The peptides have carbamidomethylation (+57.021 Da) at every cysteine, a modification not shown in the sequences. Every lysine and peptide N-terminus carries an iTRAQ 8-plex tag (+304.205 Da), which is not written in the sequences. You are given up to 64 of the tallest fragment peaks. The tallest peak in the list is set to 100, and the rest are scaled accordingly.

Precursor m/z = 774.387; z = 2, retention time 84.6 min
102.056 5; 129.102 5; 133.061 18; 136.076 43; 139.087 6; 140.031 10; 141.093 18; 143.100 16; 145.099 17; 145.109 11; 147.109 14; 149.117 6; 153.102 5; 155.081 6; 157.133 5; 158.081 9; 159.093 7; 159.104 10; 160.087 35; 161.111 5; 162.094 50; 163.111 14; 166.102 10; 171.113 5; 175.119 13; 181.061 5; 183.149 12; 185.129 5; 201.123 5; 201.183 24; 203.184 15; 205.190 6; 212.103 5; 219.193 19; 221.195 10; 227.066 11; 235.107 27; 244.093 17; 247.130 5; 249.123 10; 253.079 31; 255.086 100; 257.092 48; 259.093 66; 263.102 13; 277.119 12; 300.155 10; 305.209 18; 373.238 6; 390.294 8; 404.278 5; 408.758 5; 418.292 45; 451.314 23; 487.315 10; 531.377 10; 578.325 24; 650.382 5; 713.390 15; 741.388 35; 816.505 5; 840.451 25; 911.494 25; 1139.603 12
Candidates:
- LCYVALDFEN: 99%
PTMs: only the fixed ones; Calculated mass: 1546.7644 Da; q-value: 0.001; Neutral mass: 1546.759 Da; Termini: one end was not made by the enzyme; Residues whose order the peaks leave open: L6-D7, F8-E9
Labelled peaks: 133.061 = y1 | 418.292 = b1 | 578.325 = b2 | 741.388 = b3 | 840.451 = b4 | 911.494 = b5 | 1139.603 = b7 | 244.093 = y2-H2O | 713.390 = a3 | 300.155 = int ALD | 102.056 = Imm-E | 136.076 = Imm-Y | 305.209 = cleaved tag

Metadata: Species: Homo sapiens. Experimental condition: material: uterosacral ligament connective tissue. Proteolytic enzyme: trypsin. Mass spectrometer: Q Exactive.